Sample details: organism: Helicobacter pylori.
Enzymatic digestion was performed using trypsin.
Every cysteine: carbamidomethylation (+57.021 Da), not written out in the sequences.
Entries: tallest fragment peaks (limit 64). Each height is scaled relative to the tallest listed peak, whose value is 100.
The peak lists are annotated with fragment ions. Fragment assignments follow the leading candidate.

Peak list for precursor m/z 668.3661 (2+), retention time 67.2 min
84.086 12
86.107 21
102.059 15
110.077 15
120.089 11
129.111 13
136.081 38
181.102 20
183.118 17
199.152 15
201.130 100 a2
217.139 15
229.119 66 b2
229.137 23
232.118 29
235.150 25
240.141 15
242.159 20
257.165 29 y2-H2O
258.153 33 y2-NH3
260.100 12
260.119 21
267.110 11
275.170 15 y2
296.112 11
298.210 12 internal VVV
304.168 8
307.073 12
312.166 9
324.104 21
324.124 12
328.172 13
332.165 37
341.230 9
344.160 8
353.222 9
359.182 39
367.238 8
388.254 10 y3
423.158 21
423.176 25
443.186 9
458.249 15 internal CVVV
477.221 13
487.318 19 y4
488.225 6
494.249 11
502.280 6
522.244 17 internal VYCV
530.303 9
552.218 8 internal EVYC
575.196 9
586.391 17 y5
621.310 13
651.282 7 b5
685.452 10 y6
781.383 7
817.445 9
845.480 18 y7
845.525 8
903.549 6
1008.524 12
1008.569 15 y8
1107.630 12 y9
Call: VEVYCVVVLQK
P(correct): 99%
PTMs: only the fixed ones; Formula: C61H102N14O17S; Theoretical neutral mass: 1334.7268 Da; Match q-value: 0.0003